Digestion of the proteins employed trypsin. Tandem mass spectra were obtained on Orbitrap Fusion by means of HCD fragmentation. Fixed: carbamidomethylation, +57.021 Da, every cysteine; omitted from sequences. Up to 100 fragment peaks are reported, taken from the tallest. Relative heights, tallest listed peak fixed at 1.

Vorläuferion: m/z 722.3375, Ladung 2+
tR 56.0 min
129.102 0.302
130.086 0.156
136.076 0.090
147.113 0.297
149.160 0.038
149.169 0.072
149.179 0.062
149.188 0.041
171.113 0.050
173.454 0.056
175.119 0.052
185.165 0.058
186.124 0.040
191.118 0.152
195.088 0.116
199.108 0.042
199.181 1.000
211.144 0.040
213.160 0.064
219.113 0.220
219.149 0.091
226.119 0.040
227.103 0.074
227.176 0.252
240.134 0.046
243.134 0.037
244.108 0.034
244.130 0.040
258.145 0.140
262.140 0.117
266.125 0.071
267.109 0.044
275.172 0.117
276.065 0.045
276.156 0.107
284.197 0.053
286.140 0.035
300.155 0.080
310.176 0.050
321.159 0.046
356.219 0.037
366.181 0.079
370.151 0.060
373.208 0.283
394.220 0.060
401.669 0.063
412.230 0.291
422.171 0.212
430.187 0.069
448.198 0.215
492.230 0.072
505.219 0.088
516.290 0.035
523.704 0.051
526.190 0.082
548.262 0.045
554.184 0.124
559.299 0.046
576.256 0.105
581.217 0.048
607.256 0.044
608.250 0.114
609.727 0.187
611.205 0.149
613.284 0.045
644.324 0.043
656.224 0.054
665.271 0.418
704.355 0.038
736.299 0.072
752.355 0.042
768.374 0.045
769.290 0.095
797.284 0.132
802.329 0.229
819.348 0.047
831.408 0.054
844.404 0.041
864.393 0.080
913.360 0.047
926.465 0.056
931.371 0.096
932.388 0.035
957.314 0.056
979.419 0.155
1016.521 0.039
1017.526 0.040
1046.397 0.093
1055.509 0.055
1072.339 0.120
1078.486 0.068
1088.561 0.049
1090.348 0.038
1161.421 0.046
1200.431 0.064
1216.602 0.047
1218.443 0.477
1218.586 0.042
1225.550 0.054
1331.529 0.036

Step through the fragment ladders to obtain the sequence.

In neutral form, the 2+ precursor at m/z 722.3375 has a mass of 1442.660 Da.

The y series goes from the C-terminus, and its starting value is water plus a proton (19.018):
y1 147.113: +128.095 = K
y2 276.156: +129.043 = E
y4 492.230: +216.074 = a gap, perhaps D + T, or E + S
y5 607.256: +115.026 = D
y6 736.299: +129.043 = E
y7 864.393: +128.094 = K
y8 979.419: +115.026 = D
y9 1078.486: +99.067 = V
y10 1225.550: +147.064 = F
From the last y ion to the intact peptide (MH+): 218.12 = a gap, perhaps A + F

The b series is read from the N-terminus and starts from a proton (1.007):
b2 219.113: +218.106 = a gap, perhaps A + F
b3 366.181: +147.068 = F

Sequence with mass gaps: [218.106 Da]FVDKED[216.074 Da]EK.

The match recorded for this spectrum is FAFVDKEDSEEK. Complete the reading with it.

Gap 218.106 -> FA (218.106)
Gap 216.074 -> SE (216.075)
The whole peptide comes to 1442.657 Da, against 1442.660 measured.

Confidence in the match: near certain
What each peak is:
mz,ion
129.102,y1-H2O
130.086,y1-NH3
147.113,y1
191.118,a2
219.113,b2
258.145,y2-H2O
276.156,y2
366.181,b3
492.230,y4
607.256,y5
613.284,y10++
736.299,y6
864.393,y7
979.419,y8
1078.486,y9
1225.550,y10
Probably co-isolated: LIGDDEHGWCDK, 2+, precursor 722.81. Ions: b2 227.176, y2 262.140, b3 284.197, y3 422.171, y4 608.250, y5 665.271, y6 802.329, y7 931.371, y8 1046.397, y9 1161.421, y10 1218.443, y11 1331.529